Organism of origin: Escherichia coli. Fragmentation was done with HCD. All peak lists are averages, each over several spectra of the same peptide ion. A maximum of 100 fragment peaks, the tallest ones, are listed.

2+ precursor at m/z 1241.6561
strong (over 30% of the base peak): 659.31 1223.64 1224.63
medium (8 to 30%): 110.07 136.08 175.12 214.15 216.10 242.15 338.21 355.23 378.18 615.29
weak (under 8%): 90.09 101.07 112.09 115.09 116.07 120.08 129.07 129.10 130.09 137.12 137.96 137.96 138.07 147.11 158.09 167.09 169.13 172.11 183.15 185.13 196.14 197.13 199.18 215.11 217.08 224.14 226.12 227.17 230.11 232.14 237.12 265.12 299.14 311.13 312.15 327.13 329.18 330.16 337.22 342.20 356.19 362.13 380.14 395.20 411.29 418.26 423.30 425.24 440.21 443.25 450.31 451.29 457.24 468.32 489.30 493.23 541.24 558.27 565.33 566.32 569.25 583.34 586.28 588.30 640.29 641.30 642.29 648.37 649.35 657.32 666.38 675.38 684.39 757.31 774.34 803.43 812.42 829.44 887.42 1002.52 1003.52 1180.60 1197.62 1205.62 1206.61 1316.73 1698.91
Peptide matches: {"TNLQEAQPLGNGKKAEQWATGLK": "firm"}
Molecular formula: C108H176N32O35
Calculated mass: 2481.2976 Da
Explained intensity: 12%
From protein: Outer membrane porin F (ompF, P02931)
Location: 219-241
Fragment matches: 147.11 is y1 +K | 418.26 is y4 +TGL | 489.30 is y5 +A | 675.38 is y6 +W | 803.43 is y7 +Q | 1003.52 is y9 +AE | 1316.73 is y12 +GKK | 216.10 is b2 +TN | 329.18 is b3 +L | 457.24 is b4 +Q | 586.28 is b5 +E | 657.32 is b6 +A | 129.10 is y1-H2O | 130.09 is y1-NH3 | 312.15 is b3-NH3 | 440.21 is b4-NH3 | 569.25 is b5-NH3 | 640.29 is b6-NH3 | 101.07 is imm(Q)